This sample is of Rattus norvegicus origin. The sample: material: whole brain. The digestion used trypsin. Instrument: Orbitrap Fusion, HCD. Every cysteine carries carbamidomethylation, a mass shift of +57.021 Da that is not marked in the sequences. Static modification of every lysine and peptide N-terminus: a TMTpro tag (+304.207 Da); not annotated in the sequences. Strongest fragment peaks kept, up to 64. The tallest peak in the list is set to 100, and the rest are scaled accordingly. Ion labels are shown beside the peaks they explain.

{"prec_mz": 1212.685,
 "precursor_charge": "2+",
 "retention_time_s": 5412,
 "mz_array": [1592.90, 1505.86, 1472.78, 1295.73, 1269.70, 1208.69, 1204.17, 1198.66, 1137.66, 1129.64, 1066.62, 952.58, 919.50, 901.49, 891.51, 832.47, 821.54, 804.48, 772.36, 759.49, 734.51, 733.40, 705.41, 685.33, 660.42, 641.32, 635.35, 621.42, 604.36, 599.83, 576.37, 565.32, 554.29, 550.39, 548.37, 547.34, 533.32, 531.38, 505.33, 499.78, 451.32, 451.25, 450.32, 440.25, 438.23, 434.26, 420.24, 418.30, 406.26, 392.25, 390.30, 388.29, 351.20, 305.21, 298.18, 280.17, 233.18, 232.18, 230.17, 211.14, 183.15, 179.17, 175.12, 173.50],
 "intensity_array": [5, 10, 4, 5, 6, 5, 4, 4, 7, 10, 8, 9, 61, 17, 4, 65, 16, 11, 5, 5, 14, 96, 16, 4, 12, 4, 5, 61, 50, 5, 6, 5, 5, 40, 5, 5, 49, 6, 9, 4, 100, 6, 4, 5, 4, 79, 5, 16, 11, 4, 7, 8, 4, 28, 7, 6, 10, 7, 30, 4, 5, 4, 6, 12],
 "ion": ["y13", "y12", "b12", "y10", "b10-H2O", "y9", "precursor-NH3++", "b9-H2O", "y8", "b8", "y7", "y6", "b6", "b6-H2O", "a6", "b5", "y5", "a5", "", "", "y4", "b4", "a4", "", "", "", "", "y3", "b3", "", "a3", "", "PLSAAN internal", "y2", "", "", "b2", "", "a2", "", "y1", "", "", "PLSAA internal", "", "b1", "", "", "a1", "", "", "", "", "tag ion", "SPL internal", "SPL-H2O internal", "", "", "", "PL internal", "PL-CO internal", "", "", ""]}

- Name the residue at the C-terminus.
  Lysine, written K.

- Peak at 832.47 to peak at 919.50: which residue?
  The peaks are 87.03 apart, matching serine (S) with residue mass 87.03.

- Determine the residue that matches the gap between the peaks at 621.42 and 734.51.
  Between the peaks lies a gap of 113.09, matching leucine or isoleucine (L/I), for which the residue mass is 113.08.

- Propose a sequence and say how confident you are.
  #1 EVAEVSPLSAANMSIAVK [99%]

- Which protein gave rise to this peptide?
  Voltage-dependent P/Q-type calcium channel subunit alpha-1A (Cacna1a, P54282), residues 747 to 764.

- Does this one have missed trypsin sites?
  No missed cleavages.

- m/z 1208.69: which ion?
  The signal at m/z 1208.69 corresponds to y9, namely the last 9 residues (AANMSIAVK), charge 1+.

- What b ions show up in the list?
  b1, b2, b3, b4, b5, b6, b8 and b12.